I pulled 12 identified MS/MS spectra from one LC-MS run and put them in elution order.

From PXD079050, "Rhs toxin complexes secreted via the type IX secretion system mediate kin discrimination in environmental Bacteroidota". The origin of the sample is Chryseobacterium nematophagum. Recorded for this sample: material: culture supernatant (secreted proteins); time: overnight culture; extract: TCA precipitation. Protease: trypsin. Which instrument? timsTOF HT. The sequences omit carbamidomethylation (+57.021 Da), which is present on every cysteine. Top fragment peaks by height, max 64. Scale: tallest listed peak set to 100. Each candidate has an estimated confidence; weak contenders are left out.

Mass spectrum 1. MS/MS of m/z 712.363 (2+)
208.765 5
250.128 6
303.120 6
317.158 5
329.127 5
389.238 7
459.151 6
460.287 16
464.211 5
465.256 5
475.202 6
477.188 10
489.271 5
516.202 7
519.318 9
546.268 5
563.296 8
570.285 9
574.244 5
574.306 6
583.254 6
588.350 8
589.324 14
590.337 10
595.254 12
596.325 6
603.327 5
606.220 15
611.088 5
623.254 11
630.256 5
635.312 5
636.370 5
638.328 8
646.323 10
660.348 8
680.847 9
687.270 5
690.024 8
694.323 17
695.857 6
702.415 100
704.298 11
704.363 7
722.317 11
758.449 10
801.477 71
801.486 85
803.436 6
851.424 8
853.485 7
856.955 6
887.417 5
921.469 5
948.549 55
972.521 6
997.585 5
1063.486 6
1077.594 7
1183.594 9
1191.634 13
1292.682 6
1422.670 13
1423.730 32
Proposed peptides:
1. MTNEFVLEAITR (prob. 99%)
Theoretical neutral mass: 1422.7177 Da
Matched intensity: 53%
Cleavages seen: 8 of 11
Protein: NADH-quinone oxidoreductase (D1631_05245, A0A3M7LC70)
Species: Chryseobacterium nematophagum
Assigned peaks:
208.765 5 ?
250.128 6 ?
303.120 6 ?
317.158 5 ?
329.127 5 b3-H2O
389.238 7 ?
459.151 6 b4-NH3
460.287 16 y4
464.211 5 ?
465.256 5 ?
475.202 6 ?
477.188 10 ?
489.271 5 int(EFVL)
516.202 7 ?
519.318 9 ?
546.268 5 ?
563.296 8 ?
570.285 9 ?
574.244 5 ?
574.306 6 ?
583.254 6 ?
588.350 8 ?
589.324 14 y5
590.337 10 ?
595.254 12 a5
596.325 6 y10^2+
603.327 5 ?
606.220 15 b5-NH3
611.088 5 ?
623.254 11 b5
630.256 5 ?
635.312 5 ?
636.370 5 ?
638.328 8 y11-NH3^2+
646.323 10 ?
660.348 8 ?
680.847 9 ?
687.270 5 ?
690.024 8 ?
694.323 17 a6
695.857 6 ?
702.415 100 y6
704.298 11 ?
704.363 7 ?
722.317 11 b6
758.449 10 ?
801.477 71 ?
801.486 85 y7
803.436 6 ?
851.424 8 ?
853.485 7 ?
856.955 6 ?
887.417 5 ?
921.469 5 ?
948.549 55 y8
972.521 6 ?
997.585 5 ?
1063.486 6 ?
1077.594 7 y9
1183.594 9 ?
1191.634 13 y10
1292.682 6 y11
1422.670 13 ?
1423.730 32 p

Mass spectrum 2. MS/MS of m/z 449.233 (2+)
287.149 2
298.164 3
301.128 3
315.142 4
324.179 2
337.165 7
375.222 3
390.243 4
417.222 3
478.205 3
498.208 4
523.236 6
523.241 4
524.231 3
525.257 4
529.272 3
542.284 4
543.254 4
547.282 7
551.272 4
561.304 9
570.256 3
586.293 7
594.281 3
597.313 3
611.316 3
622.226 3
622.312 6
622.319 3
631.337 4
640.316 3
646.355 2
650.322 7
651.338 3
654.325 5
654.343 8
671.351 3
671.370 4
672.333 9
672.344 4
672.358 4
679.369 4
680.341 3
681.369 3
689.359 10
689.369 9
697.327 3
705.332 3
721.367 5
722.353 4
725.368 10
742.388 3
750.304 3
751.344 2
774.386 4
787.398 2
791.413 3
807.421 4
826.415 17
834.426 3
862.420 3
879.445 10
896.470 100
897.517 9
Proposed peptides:
1. AHQWVEK (prob. 99%)
Theoretical neutral mass: 896.4505 Da
Matched intensity: 18%
Cleavages seen: 6 of 6
Assigned peaks:
287.149 2 ?
298.164 3 ?
301.128 3 ?
315.142 4 ?
324.179 2 ?
337.165 7 b3
375.222 3 y3
390.243 4 ?
417.222 3 ?
478.205 3 ?
498.208 4 ?
523.236 6 ?
523.241 4 b4
524.231 3 ?
525.257 4 ?
529.272 3 ?
542.284 4 ?
543.254 4 ?
547.282 7 ?
551.272 4 ?
561.304 9 y4
570.256 3 ?
586.293 7 ?
594.281 3 ?
597.313 3 ?
611.316 3 ?
622.226 3 ?
622.312 6 b5
622.319 3 ?
631.337 4 ?
640.316 3 ?
646.355 2 ?
650.322 7 ?
651.338 3 ?
654.325 5 ?
654.343 8 ?
671.351 3 y5-H2O
671.370 4 ?
672.333 9 y5-NH3
672.344 4 ?
672.358 4 ?
679.369 4 ?
680.341 3 ?
681.369 3 ?
689.359 10 y5
689.369 9 ?
697.327 3 ?
705.332 3 ?
721.367 5 ?
722.353 4 ?
725.368 10 ?
742.388 3 ?
750.304 3 ?
751.344 2 b6
774.386 4 ?
787.398 2 ?
791.413 3 ?
807.421 4 ?
826.415 17 y6
834.426 3 ?
862.420 3 ?
879.445 10 ?
896.470 100 ?
897.517 9 ?

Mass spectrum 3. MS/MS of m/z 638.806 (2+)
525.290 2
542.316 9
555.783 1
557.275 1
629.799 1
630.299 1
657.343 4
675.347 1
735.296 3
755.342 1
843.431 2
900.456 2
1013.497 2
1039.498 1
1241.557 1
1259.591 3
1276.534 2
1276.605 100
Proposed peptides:
1. YGNGIDDPNRR (prob. 90%)
Theoretical neutral mass: 1275.5956 Da
Matched intensity: 89%
Cleavages seen: 3 of 10
Assigned peaks:
525.290 2 y4-NH3
542.316 9 y4
555.783 1 ?
557.275 1 y10^2+
629.799 1 p-H2O^2+
630.299 1 p-NH3^2+
657.343 4 y5
675.347 1 ?
735.296 3 b7
755.342 1 y6-NH3
843.431 2 ?
900.456 2 ?
1013.497 2 ?
1039.498 1 y9-NH3
1241.557 1 ?
1259.591 3 ?
1276.534 2 ?
1276.605 100 p

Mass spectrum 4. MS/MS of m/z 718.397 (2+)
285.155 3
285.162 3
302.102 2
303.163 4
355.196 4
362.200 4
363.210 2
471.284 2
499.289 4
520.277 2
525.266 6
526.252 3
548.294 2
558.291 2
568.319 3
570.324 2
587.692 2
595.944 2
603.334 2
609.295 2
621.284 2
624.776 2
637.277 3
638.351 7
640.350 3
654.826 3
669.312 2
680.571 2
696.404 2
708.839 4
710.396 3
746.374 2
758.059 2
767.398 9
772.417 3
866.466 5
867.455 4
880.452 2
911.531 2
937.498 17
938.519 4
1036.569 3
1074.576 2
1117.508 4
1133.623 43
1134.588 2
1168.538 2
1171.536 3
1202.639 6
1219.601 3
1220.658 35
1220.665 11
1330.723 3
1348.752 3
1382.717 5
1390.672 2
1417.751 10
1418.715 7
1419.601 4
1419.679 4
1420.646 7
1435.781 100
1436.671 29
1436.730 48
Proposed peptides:
1. SKSPVAVEIYSQK (prob. 99%)
Theoretical neutral mass: 1434.7718 Da
Matched intensity: 55%
Cleavages seen: 10 of 12
Assigned peaks:
285.155 3 b3-H2O
285.162 3 ?
302.102 2 ?
303.163 4 b3
355.196 4 int(SPVA)
362.200 4 y3
363.210 2 ?
471.284 2 ?
499.289 4 b5
520.277 2 ?
525.266 6 y4
526.252 3 ?
548.294 2 ?
558.291 2 ?
568.319 3 ?
570.324 2 b6
587.692 2 ?
595.944 2 ?
603.334 2 ?
609.295 2 ?
621.284 2 ?
624.776 2 ?
637.277 3 ?
638.351 7 y5
640.350 3 ?
654.826 3 ?
669.312 2 ?
680.571 2 ?
696.404 2 ?
708.839 4 ?
710.396 3 ?
746.374 2 ?
758.059 2 ?
767.398 9 y6
772.417 3 ?
866.466 5 y7
867.455 4 ?
880.452 2 ?
911.531 2 b9
937.498 17 y8
938.519 4 ?
1036.569 3 y9
1074.576 2 b10
1117.508 4 ?
1133.623 43 y10
1134.588 2 ?
1168.538 2 ?
1171.536 3 ?
1202.639 6 y11-H2O
1219.601 3 ?
1220.658 35 y11
1220.665 11 ?
1330.723 3 y12-H2O
1348.752 3 y12
1382.717 5 ?
1390.672 2 ?
1417.751 10 ?
1418.715 7 ?
1419.601 4 ?
1419.679 4 ?
1420.646 7 ?
1435.781 100 p
1436.671 29 ?
1436.730 48 ?

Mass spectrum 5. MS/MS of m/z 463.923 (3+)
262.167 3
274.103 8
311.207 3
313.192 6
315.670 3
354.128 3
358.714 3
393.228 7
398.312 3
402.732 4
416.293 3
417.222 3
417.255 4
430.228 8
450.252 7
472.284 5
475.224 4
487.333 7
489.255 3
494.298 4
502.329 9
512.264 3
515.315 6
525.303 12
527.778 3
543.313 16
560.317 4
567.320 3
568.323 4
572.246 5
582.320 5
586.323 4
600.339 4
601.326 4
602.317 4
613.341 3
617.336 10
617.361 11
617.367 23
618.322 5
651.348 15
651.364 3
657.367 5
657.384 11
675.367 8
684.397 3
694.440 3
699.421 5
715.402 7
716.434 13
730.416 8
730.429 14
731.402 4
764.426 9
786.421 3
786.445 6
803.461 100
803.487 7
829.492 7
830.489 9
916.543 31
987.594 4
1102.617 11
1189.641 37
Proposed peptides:
1. SLSDAISVDKLNK (prob. 99%)
Theoretical neutral mass: 1388.7511 Da
Matched intensity: 47%
Cleavages seen: 8 of 12
Protein: DUF4920 domain-containing protein (D1632_11780, A0A3M7L6D8)
Species: Chryseobacterium nematophagum
Assigned peaks:
262.167 3 ?
274.103 8 int(SDA)
311.207 3 ?
313.192 6 ?
315.670 3 ?
354.128 3 ?
358.714 3 y6^2+
393.228 7 y7-H2O^2+
398.312 3 ?
402.732 4 ?
416.293 3 ?
417.222 3 ?
417.255 4 ?
430.228 8 int(SVDK)
450.252 7 ?
472.284 5 ?
475.224 4 ?
487.333 7 ?
489.255 3 ?
494.298 4 y9^2+
502.329 9 y4
512.264 3 ?
515.315 6 ?
525.303 12 ?
527.778 3 ?
543.313 16 ?
560.317 4 ?
567.320 3 ?
568.323 4 ?
572.246 5 ?
582.320 5 ?
586.323 4 y11-H2O^2+
600.339 4 y5-NH3
601.326 4 ?
602.317 4 ?
613.341 3 ?
617.336 10 ?
617.361 11 y5
617.367 23 ?
618.322 5 ?
651.348 15 ?
651.364 3 ?
657.367 5 ?
657.384 11 ?
675.367 8 ?
684.397 3 ?
694.440 3 ?
699.421 5 ?
715.402 7 ?
716.434 13 y6
730.416 8 ?
730.429 14 ?
731.402 4 ?
764.426 9 ?
786.421 3 ?
786.445 6 y7-NH3
803.461 100 y7
803.487 7 ?
829.492 7 ?
830.489 9 ?
916.543 31 y8
987.594 4 y9
1102.617 11 y10
1189.641 37 y11

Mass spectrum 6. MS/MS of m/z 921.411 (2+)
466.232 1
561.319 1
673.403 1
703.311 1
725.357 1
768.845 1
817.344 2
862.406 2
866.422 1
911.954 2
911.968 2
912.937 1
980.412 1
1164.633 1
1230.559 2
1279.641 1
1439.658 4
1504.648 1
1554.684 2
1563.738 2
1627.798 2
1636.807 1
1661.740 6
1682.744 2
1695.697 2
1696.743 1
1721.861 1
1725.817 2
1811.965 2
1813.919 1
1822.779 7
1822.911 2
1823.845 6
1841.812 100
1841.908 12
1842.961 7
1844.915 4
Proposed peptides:
1. YDYGIIHYNSYDYR (prob. 90%)
Theoretical neutral mass: 1840.8057 Da
Matched intensity: 62%
Cleavages seen: 7 of 13
Assigned peaks:
466.232 1 ?
561.319 1 ?
673.403 1 ?
703.311 1 y5
725.357 1 b6
768.845 1 ?
817.344 2 y6
862.406 2 b7
866.422 1 ?
911.954 2 ?
911.968 2 ?
912.937 1 ?
980.412 1 y7
1164.633 1 ?
1230.559 2 y9
1279.641 1 ?
1439.658 4 ?
1504.648 1 b12
1554.684 2 ?
1563.738 2 y12
1627.798 2 ?
1636.807 1 ?
1661.740 6 y13-NH3
1682.744 2 ?
1695.697 2 ?
1696.743 1 ?
1721.861 1 ?
1725.817 2 ?
1811.965 2 ?
1813.919 1 ?
1822.779 7 ?
1822.911 2 ?
1823.845 6 ?
1841.812 100 p
1841.908 12 ?
1842.961 7 ?
1844.915 4 ?

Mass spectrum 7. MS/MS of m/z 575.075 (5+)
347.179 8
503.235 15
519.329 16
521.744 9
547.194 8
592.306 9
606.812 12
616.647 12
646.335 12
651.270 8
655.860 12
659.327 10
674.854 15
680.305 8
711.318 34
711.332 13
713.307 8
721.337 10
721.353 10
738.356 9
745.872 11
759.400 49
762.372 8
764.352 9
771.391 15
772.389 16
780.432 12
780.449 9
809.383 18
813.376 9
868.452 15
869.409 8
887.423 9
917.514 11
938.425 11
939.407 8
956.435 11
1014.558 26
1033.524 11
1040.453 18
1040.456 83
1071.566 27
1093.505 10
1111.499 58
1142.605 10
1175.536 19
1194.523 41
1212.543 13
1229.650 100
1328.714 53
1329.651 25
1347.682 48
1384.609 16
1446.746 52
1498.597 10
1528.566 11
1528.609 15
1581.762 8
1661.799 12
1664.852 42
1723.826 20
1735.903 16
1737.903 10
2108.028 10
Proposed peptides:
1. AFCSGQNLEEAFAVGKEHHDQDIIR (prob. 90%)
Theoretical neutral mass: 2870.3406 Da
Matched intensity: 21%
Cleavages seen: 6 of 24
Protein: Enoyl-CoA hydratase (D1632_04580, A0A3M7LEN0)
Species: Chryseobacterium nematophagum
Assigned peaks:
347.179 8 ?
503.235 15 ?
519.329 16 ?
521.744 9 ?
547.194 8 ?
592.306 9 ?
606.812 12 ?
616.647 12 ?
646.335 12 ?
651.270 8 ?
655.860 12 ?
659.327 10 ?
674.854 15 ?
680.305 8 ?
711.318 34 ?
711.332 13 ?
713.307 8 ?
721.337 10 ?
721.353 10 ?
738.356 9 ?
745.872 11 ?
759.400 49 y6
762.372 8 ?
764.352 9 ?
771.391 15 ?
772.389 16 ?
780.432 12 ?
780.449 9 ?
809.383 18 ?
813.376 9 ?
868.452 15 y15^2+
869.409 8 ?
887.423 9 ?
917.514 11 ?
938.425 11 ?
939.407 8 ?
956.435 11 ?
1014.558 26 ?
1033.524 11 y8
1040.453 18 ?
1040.456 83 ?
1071.566 27 ?
1093.505 10 ?
1111.499 58 ?
1142.605 10 ?
1175.536 19 ?
1194.523 41 ?
1212.543 13 ?
1229.650 100 ?
1328.714 53 ?
1329.651 25 y11-H2O
1347.682 48 y11
1384.609 16 ?
1446.746 52 y12
1498.597 10 ?
1528.566 11 ?
1528.609 15 ?
1581.762 8 ?
1661.799 12 ?
1664.852 42 y14
1723.826 20 ?
1735.903 16 y15
1737.903 10 ?
2108.028 10 ?

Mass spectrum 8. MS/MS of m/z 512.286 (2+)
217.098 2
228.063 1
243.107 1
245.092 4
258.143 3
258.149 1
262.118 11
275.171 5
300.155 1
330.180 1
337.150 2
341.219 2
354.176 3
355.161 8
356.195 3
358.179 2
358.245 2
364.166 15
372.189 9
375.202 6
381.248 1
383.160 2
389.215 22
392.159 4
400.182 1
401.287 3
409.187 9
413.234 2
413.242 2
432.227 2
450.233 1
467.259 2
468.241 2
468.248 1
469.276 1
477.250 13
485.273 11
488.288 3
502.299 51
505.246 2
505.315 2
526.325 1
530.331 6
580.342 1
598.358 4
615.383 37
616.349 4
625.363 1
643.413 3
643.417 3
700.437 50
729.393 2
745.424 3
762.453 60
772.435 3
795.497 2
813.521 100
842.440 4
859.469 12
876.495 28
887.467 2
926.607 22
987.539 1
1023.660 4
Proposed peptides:
1. FNFLLNQK (prob. 99%)
Theoretical neutral mass: 1022.5549 Da
Matched intensity: 51%
Cleavages seen: 6 of 7
Assigned peaks:
217.098 2 ?
228.063 1 ?
243.107 1 int(NQ)
245.092 4 b2-NH3
258.143 3 y2-NH3
258.149 1 ?
262.118 11 b2
275.171 5 y2
300.155 1 ?
330.180 1 ?
337.150 2 ?
341.219 2 int(LLN)
354.176 3 ?
355.161 8 ?
356.195 3 int(LNQ)
358.179 2 ?
358.245 2 ?
364.166 15 ?
372.189 9 y3-NH3
375.202 6 int(NFL)
381.248 1 ?
383.160 2 ?
389.215 22 y3
392.159 4 b3-NH3
400.182 1 ?
401.287 3 ?
409.187 9 b3
413.234 2 ?
413.242 2 ?
432.227 2 ?
450.233 1 ?
467.259 2 ?
468.241 2 ?
468.248 1 ?
469.276 1 int(LLNQ)
477.250 13 ?
485.273 11 y4-NH3
488.288 3 int(NFLL)
502.299 51 y4
505.246 2 b4-NH3
505.315 2 ?
526.325 1 ?
530.331 6 ?
580.342 1 ?
598.358 4 y5-NH3
615.383 37 y5
616.349 4 ?
625.363 1 ?
643.413 3 ?
643.417 3 ?
700.437 50 ?
729.393 2 ?
745.424 3 y6-NH3
762.453 60 y6
772.435 3 ?
795.497 2 ?
813.521 100 ?
842.440 4 ?
859.469 12 y7-NH3
876.495 28 y7
887.467 2 ?
926.607 22 ?
987.539 1 ?
1023.660 4 ?

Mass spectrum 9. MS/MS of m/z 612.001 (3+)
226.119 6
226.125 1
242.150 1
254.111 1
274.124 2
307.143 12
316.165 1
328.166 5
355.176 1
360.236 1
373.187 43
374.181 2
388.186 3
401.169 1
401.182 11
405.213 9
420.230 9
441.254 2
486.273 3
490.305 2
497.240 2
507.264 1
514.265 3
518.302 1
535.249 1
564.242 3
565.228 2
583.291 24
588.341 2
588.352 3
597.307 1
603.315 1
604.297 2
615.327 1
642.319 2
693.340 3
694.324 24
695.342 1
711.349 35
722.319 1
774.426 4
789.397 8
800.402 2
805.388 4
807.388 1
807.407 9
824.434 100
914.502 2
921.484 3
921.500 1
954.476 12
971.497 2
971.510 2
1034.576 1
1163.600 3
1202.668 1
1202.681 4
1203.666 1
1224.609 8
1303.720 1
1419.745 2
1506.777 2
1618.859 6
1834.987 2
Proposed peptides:
1. SKLSDTPAIFWLDKGR (prob. 90%)
Theoretical neutral mass: 1832.9785 Da
Matched intensity: 5%
Cleavages seen: 8 of 15
Protein: Isocitrate dehydrogenase [NADP] (D1632_09180, A0A3M7LB53)
Species: Chryseobacterium nematophagum
Assigned peaks:
226.119 6 ?
226.125 1 ?
242.150 1 ?
254.111 1 ?
274.124 2 ?
307.143 12 ?
316.165 1 ?
328.166 5 ?
355.176 1 ?
360.236 1 y3
373.187 43 ?
374.181 2 ?
388.186 3 ?
401.169 1 ?
401.182 11 ?
405.213 9 ?
420.230 9 ?
441.254 2 ?
486.273 3 ?
490.305 2 ?
497.240 2 ?
507.264 1 ?
514.265 3 ?
518.302 1 ?
535.249 1 ?
564.242 3 ?
565.228 2 ?
583.291 24 ?
588.341 2 ?
588.352 3 y5
597.307 1 ?
603.315 1 ?
604.297 2 ?
615.327 1 ?
642.319 2 ?
693.340 3 ?
694.324 24 ?
695.342 1 ?
711.349 35 ?
722.319 1 ?
774.426 4 y6
789.397 8 ?
800.402 2 ?
805.388 4 ?
807.388 1 ?
807.407 9 ?
824.434 100 ?
914.502 2 ?
921.484 3 ?
921.500 1 y7
954.476 12 ?
971.497 2 ?
971.510 2 ?
1034.576 1 y8
1163.600 3 ?
1202.668 1 y10
1202.681 4 ?
1203.666 1 y10 isotope
1224.609 8 ?
1303.720 1 y11
1419.745 2 ?
1506.777 2 ?
1618.859 6 y14
1834.987 2 ?

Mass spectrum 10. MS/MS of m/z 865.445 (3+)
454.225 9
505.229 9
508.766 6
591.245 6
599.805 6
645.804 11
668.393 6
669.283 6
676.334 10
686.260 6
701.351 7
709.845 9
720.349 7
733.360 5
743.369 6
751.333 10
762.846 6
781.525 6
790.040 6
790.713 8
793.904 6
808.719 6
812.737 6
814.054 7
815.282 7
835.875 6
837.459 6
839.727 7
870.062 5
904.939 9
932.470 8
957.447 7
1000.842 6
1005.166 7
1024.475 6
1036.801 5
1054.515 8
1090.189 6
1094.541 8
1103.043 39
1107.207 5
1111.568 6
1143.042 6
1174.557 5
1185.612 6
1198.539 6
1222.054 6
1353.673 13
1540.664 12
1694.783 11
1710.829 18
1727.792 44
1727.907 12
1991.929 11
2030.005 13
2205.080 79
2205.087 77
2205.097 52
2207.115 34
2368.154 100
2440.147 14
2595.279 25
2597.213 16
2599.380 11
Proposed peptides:
1. LIYPNESEEVNKFWLVKDENK (prob. 90%)
Theoretical neutral mass: 2593.3064 Da
Matched intensity: 34%
Cleavages seen: 6 of 20
Protein: DUF2314 domain-containing protein (D1632_08685, A0A3M7LCG4)
Species: Chryseobacterium nematophagum
Assigned peaks:
454.225 9 ?
505.229 9 y4
508.766 6 ?
591.245 6 ?
599.805 6 ?
645.804 11 ?
668.393 6 ?
669.283 6 ?
676.334 10 ?
686.260 6 int(PNESEE)
701.351 7 ?
709.845 9 ?
720.349 7 ?
733.360 5 ?
743.369 6 ?
751.333 10 ?
762.846 6 ?
781.525 6 ?
790.040 6 ?
790.713 8 ?
793.904 6 ?
808.719 6 ?
812.737 6 ?
814.054 7 ?
815.282 7 ?
835.875 6 ?
837.459 6 ?
839.727 7 ?
870.062 5 ?
904.939 9 ?
932.470 8 ?
957.447 7 ?
1000.842 6 ?
1005.166 7 ?
1024.475 6 ?
1036.801 5 ?
1054.515 8 y17^2+
1090.189 6 ?
1094.541 8 b18-NH3^2+
1103.043 39 y18^2+
1107.207 5 ?
1111.568 6 ?
1143.042 6 ?
1174.557 5 b10
1185.612 6 ?
1198.539 6 ?
1222.054 6 ?
1353.673 13 ?
1540.664 12 ?
1694.783 11 ?
1710.829 18 ?
1727.792 44 ?
1727.907 12 ?
1991.929 11 ?
2030.005 13 ?
2205.080 79 y18
2205.087 77 ?
2205.097 52 b18
2207.115 34 ?
2368.154 100 y19
2440.147 14 ?
2595.279 25 ?
2597.213 16 ?
2599.380 11 ?

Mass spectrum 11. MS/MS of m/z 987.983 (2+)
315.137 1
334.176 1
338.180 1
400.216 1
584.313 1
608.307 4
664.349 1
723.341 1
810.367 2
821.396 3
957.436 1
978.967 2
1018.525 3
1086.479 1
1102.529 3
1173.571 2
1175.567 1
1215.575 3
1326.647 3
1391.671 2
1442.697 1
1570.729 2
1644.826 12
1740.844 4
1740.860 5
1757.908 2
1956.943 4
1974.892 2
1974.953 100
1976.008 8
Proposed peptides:
1. SFVAGADIKEFSDFGQEK (prob. 90%)
Theoretical neutral mass: 1973.9371 Da
Matched intensity: 69%
Cleavages seen: 8 of 17
Assigned peaks:
315.137 1 ?
334.176 1 b3
338.180 1 ?
400.216 1 ?
584.313 1 ?
608.307 4 y5
664.349 1 ?
723.341 1 y6
810.367 2 y7
821.396 3 y15^2+
957.436 1 y8
978.967 2 p-H2O^2+
1018.525 3 b10
1086.479 1 y9
1102.529 3 ?
1173.571 2 ?
1175.567 1 ?
1215.575 3 ?
1326.647 3 ?
1391.671 2 ?
1442.697 1 y12
1570.729 2 ?
1644.826 12 ?
1740.844 4 y16
1740.860 5 ?
1757.908 2 ?
1956.943 4 ?
1974.892 2 ?
1974.953 100 p
1976.008 8 ?

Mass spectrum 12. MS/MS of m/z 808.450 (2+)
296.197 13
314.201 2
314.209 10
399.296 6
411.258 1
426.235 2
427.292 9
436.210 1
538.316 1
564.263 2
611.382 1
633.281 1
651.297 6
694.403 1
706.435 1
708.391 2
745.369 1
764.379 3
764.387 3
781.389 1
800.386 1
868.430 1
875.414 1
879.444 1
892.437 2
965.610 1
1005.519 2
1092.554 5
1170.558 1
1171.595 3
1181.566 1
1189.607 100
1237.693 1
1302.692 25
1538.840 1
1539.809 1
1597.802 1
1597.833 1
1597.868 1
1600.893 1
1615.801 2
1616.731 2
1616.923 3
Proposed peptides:
1. ISILPSLQLSQDSSK (prob. 99%)
Theoretical neutral mass: 1614.8829 Da
Matched intensity: 86%
Cleavages seen: 9 of 14
Assigned peaks:
296.197 13 b3-H2O
314.201 2 ?
314.209 10 b3
399.296 6 a4
411.258 1 int(SILP)
426.235 2 int(PSLQ)
427.292 9 b4
436.210 1 ?
538.316 1 ?
564.263 2 y5
611.382 1 b6
633.281 1 y6-H2O
651.297 6 y6
694.403 1 ?
706.435 1 ?
708.391 2 y13^2+
745.369 1 ?
764.379 3 y7
764.387 3 ?
781.389 1 ?
800.386 1 ?
868.430 1 ?
875.414 1 y8-NH3
879.444 1 ?
892.437 2 y8
965.610 1 b9
1005.519 2 y9
1092.554 5 y10
1170.558 1 ?
1171.595 3 y11-H2O
1181.566 1 ?
1189.607 100 y11
1237.693 1 ?
1302.692 25 y12
1538.840 1 ?
1539.809 1 ?
1597.802 1 ?
1597.833 1 ?
1597.868 1 ?
1600.893 1 ?
1615.801 2 ?
1616.731 2 ?
1616.923 3 ?